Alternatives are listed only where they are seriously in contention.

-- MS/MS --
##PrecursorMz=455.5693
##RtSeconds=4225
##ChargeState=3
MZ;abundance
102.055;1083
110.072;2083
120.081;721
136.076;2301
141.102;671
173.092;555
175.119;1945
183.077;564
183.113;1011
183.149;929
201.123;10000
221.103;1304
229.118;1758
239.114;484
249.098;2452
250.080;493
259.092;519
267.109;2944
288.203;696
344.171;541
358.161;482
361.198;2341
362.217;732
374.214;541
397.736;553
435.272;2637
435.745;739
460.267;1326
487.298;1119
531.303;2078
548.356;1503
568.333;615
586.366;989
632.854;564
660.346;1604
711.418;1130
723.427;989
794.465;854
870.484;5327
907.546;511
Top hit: DLEHPIEAVWR (99%)
Elemental formula: C62H93N17O18; Calculated mass: 1363.6884 Da; Error: -1.7 ppm; Bonds covered: 8 of 10; Observed mass: 1363.686 Da; Order not fixed by the main ion series: D1-L2, P5-I6
Explained peaks: y1 (175.12) | y2 (361.20) | y3 (460.27) | y4 (531.30) | y5 (660.35) | y7 (870.48) | y7^2 (435.75) | b2 (229.12) | b3 (358.16) | y2-NH3 (344.17) | a2 (201.12) | internal EH-CO (239.11) | internal EH-H2O (249.10) | internal EH (267.11) | immonium E (102.06) | immonium H (110.07)
Looks chimeric with: VEEVLAHVLGAAR, charge 3, m/z 455.26; its peaks: y4 (374.21) | y5 (487.30) | y6 (586.37) | y7 (723.43) | y8 (794.47) | y9 (907.55)

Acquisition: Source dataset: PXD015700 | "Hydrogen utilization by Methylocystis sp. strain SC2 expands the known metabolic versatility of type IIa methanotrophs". Sampled organism(s): Methylocystis hydrogenophila. Conditions of this sample: strain: SC2; material: cells. The peptides come from proteins digested with trypsin. Data acquired on Q Exactive.